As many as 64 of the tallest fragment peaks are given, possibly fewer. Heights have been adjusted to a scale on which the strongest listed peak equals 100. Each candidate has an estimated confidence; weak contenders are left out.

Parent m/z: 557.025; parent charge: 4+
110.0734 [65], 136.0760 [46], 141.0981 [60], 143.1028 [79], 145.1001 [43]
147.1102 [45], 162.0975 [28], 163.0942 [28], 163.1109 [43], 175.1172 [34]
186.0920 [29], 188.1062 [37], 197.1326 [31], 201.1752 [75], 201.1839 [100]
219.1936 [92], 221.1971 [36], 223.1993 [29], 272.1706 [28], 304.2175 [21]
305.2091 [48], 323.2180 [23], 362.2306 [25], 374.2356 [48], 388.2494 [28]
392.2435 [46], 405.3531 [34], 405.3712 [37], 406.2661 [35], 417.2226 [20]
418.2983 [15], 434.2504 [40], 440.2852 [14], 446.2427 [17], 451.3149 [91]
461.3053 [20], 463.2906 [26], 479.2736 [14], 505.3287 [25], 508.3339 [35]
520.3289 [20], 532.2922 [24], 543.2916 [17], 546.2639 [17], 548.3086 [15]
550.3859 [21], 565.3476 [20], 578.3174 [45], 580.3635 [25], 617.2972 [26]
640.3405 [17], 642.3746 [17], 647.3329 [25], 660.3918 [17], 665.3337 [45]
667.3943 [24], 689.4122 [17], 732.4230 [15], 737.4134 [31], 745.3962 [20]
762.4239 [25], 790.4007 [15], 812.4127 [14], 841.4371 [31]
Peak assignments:
451.3149  y1
580.3635  y2
667.3943  y3
392.2435  b1
463.2906  b2
578.3174  b3
665.3337  b4
647.3329  b4-18
Peptide: (itraq8)-SADSMTGTDLTSSSEK(itraq8)
P(correct): 90%
PTMs: an iTRAQ 8-plex tag on the N-terminus and an iTRAQ 8-plex tag on K16; Matched intensity: 15%; Bonds covered: 7 of 15; Order not fixed by the main ion series: M5-S13

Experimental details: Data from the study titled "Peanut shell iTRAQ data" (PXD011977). Taxon: Arachis hypogaea. Sample details: run type: fraction series; material: shell; extract: high-pH reversed-phase peptide fraction; itraq channels: mixed treatment conditions. The digest was prepared with trypsin. The instrument in this experiment was TripleTOF 5600.